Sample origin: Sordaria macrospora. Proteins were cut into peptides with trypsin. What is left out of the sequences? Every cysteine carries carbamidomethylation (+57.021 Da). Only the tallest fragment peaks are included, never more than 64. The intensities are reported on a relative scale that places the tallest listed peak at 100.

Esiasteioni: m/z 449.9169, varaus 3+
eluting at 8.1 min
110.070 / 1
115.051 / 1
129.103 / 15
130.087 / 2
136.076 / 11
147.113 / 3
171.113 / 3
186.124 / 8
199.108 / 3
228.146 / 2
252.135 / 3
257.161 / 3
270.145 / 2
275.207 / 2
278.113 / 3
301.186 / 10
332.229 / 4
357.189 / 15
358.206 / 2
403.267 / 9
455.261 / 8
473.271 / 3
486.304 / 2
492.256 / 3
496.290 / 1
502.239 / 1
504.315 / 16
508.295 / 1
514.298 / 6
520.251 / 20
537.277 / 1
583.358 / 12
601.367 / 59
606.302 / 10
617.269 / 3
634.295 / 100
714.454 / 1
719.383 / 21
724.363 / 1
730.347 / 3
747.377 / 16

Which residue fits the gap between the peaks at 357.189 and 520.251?
The observed gap, 163.062, agrees with the residue mass of tyrosine (Y), 163.063.

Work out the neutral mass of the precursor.
That works out to 1346.729 Da: (m/z − 1.00728) × 3.

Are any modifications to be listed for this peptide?
Negative.

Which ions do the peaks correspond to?
147.113: y1 +K, 275.207: y2 +K, 332.229: y3 +G, 403.267: y4 +A, 504.315: y5 +T, 601.367: y6 +P, 301.186: y6²⁺, 714.454: y7 +L, 496.290: y9²⁺ +YN, 228.146: b2 +RA, 357.189: b3 +E, 520.251: b4 +Y, 634.295: b5 +N, 747.377: b6 +L, 537.277: b10²⁺, 129.103: y1-H2O, 130.087: y1-NH3, 486.304: y5-H2O, 583.358: y6-H2O, 502.239: b4-H2O, 617.269: b5-NH3, 730.347: b6-NH3, 492.256: a4, 606.302: a5, 719.383: a6, 171.113: internal PT-CO, 186.124: internal GK, 199.108: internal PT, 252.135: internal PTA-H2O, 257.161: internal AGK, 270.145: internal PTA, 278.113: internal YN, 358.206: internal TAGK, 455.261: internal PTAGK, 136.076: imm. Y

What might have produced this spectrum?
RAEYNLPTAGKK, confident, 99%

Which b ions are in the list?
b2, b3, b4, b5, b6 and b10.

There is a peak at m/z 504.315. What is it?
Ion: y5. m/z: 504.315. Corresponds to the last 5 residues (TAGKK), charge 1+.

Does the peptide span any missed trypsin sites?
2: after R1 and K11.

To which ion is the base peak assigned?
The signal at m/z 634.295 is annotated b5: the first 5 residues (RAEYN), charge 1+.